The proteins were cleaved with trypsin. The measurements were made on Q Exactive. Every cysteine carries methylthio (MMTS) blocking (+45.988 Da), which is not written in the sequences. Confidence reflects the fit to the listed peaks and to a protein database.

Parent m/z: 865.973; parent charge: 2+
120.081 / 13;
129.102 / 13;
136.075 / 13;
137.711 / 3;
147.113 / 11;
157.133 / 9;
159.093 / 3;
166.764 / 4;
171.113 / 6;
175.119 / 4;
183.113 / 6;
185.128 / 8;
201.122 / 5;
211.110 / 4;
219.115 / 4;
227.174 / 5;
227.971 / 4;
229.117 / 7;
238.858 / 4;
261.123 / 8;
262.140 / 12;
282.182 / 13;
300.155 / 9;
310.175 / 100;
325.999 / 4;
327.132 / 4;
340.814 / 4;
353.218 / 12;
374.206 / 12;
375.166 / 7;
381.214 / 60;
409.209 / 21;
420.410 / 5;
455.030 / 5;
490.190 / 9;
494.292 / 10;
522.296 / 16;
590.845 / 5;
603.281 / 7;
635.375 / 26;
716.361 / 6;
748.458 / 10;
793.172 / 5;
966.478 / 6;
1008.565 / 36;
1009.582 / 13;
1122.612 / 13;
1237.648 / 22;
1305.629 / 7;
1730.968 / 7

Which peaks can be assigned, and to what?
147.113	y1
262.140	y2
409.209	y3
522.296	y4
635.375	y5
748.458	y6
1008.565	y8
1122.612	y9
1237.648	y10
211.110	b2
310.175	b3
381.214	b4
494.292	b5
129.102	y1-H2O
183.113	a2
282.182	a3
353.218	a4
157.133	internal AL-CO
171.113	internal VA
185.128	internal AL
201.122	internal LD-CO
227.174	internal IL
229.117	internal LD
261.123	internal PY
300.155	internal ALD
327.132	internal DNP
374.206	internal PYI
375.166	internal NPY
490.190	internal DNPY
120.081	Imm-F
136.075	Imm-Y

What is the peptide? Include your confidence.
(pyro)-QVVALDNPYILLFDK
Reliability: very strong

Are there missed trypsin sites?
No.

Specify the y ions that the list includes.
y1, y2, y3, y4, y5, y6, y8, y9 and y10.

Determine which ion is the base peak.
m/z 310.175 is labelled b3, which refers to the first 3 residues (QVV), charge 1+.